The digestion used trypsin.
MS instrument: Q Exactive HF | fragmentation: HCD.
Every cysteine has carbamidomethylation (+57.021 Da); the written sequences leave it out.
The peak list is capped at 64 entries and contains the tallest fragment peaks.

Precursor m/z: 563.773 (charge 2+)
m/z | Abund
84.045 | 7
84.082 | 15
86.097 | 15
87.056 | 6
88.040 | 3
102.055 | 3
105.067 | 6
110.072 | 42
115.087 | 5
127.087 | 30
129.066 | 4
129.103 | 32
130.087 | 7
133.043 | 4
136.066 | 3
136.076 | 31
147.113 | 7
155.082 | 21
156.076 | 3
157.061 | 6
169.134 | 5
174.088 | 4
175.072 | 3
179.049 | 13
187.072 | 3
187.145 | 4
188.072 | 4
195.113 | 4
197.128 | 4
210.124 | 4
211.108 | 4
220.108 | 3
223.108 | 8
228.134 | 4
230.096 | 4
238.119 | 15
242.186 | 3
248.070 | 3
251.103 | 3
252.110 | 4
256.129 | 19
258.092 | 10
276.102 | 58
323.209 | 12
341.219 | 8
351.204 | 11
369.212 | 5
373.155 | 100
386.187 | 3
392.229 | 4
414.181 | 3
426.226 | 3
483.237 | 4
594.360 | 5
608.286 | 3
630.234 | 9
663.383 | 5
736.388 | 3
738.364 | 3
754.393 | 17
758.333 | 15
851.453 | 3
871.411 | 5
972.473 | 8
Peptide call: GPTIKPCPPC
Estimated probability: 99%
PTMs: only the fixed ones
Formula: C48H79N13O14S2
Theoretical neutral mass: 1125.5311 Da
Share of listed intensity explained: 62%
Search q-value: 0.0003
Precursor neutral mass: 1125.531 Da
Cleavage: one end was not made by the enzyme
Order taken from the database: G1-P2
Fragment ions:
84.082 → K-NH3 immonium
86.097 → L/I immonium
127.087 → a2
133.043 → C(cam) immonium
155.082 → b2
179.049 → y1
195.113 → internal PP
228.134 → a3
238.119 → b3-H2O
242.186 → internal IK
256.129 → b3
258.092 → y2-H2O
276.102 → y2
341.219 → a4
351.204 → b4-H2O
369.212 → b4
373.155 → y3
386.187 → internal KPC
426.226 → b8^2+
483.237 → internal KPCP
594.360 → b6
630.234 → y5
736.388 → b7-H2O
754.393 → b7
758.333 → y6
851.453 → b8
871.411 → y7
972.473 → y8